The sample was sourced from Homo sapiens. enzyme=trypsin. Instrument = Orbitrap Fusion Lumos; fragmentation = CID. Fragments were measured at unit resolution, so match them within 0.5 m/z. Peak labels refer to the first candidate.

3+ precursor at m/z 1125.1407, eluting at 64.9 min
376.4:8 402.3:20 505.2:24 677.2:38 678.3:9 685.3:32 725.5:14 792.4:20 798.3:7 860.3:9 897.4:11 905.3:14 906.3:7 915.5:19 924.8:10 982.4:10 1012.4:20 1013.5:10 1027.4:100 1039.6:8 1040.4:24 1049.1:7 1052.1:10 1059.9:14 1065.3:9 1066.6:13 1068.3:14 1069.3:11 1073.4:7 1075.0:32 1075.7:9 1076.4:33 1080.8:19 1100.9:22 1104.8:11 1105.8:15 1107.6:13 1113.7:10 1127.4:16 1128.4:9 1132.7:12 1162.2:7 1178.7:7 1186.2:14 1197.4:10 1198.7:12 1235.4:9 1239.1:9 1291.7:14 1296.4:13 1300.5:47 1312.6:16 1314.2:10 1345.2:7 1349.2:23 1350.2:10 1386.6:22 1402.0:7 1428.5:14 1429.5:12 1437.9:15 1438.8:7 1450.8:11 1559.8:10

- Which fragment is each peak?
  376.4 y1, 402.3 b2, 505.2 y2, 677.2 y4, 678.3 y4 isotope, 685.3 b5, 725.5 y10^2+, 792.4 y5, 798.3 b6, 897.4 b7, 905.3 y6, 906.3 y6 isotope, 982.4 b17-98^2+ or y15-98^2+, 1012.4 b8, 1013.5 b8 isotope, 1068.3 y7, 1069.3 y7 isotope, 1075.0 y17-98^2+, 1127.4 b9, 1128.4 b9 isotope, 1186.2 b20-98^2+, 1197.4 y8, 1235.4 b20^2+, 1239.1 y19^2+, 1291.7 b21^2+, 1300.5 b22-98^2+, 1312.6 y9, 1345.2 y21^2+, 1349.2 b22^2+, 1402.0 y23-98^2+, 1428.5 b12, 1429.5 b12 isotope, 1450.8 b25-98^2+ or y23^2+

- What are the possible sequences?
  [TMT6plex]-GDAPDLVDDGEDES[Phospho]AEHDEYIDGDEK[TMT6plex]
Estimated confidence: 0.99

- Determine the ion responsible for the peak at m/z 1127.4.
  The m/z 1127.4 peak is b9, meaning the first 9 residues (GDAPDLVDD), charge 1+.

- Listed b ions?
  b2, b5, b6, b7, b8, b9, b12, b20, b21 and b22.

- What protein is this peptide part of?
  Spliceosome-associated protein CWC27 homolog (CWC27, Q6UX04), residues 253 to 278.